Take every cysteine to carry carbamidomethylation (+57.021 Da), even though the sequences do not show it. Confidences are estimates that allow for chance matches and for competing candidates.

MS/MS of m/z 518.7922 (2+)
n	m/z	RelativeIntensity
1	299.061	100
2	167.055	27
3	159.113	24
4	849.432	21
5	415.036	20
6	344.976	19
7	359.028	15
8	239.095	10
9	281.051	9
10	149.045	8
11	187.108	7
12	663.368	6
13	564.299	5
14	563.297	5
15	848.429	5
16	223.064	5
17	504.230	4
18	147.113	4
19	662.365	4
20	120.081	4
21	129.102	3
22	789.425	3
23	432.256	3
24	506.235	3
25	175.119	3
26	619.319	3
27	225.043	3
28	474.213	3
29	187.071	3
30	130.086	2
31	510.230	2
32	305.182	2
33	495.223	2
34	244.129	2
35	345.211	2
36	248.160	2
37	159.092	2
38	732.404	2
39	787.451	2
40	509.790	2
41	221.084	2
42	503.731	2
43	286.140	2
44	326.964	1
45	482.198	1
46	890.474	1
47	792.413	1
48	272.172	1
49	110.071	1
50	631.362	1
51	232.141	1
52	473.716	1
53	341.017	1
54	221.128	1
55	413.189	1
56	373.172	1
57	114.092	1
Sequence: SRFDILGTK (high)
Modified residues: none | Calculated monoisotopic mass: 1035.5713 Da | Bonds covered: 5 of 8 | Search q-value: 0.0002 | Residues whose order the peaks leave open: S1-D4
Fragment assignments:
imm. F: 120.081
y1-H2O: 129.102
y1-NH3: 130.086
y1: 147.113
y2: 248.160
y3: 305.182
b4: 506.235
parent-H2O^2: 509.790
b5: 619.319
b6: 732.404
b7: 789.425
b8: 890.474
Probable second peptide in the scan: SVGEVMSIGR [z=2] - y1 175.119, b2 187.108, y2 232.141, b3 244.129, b4 373.172, y4 432.256, y5 563.297, y6 662.365, y8 848.429

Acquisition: The material is from Phaffia rhodozyma. Sample conditions: strain: CBS 6938; genotype: wild type; material: cells; time: 12 h culture; extract: K-ε-GG ubiquitin remnant peptide enrichment. Proteolytic enzyme: trypsin. Mass spectrometer: Q Exactive HF-X. Fragmentation method: HCD.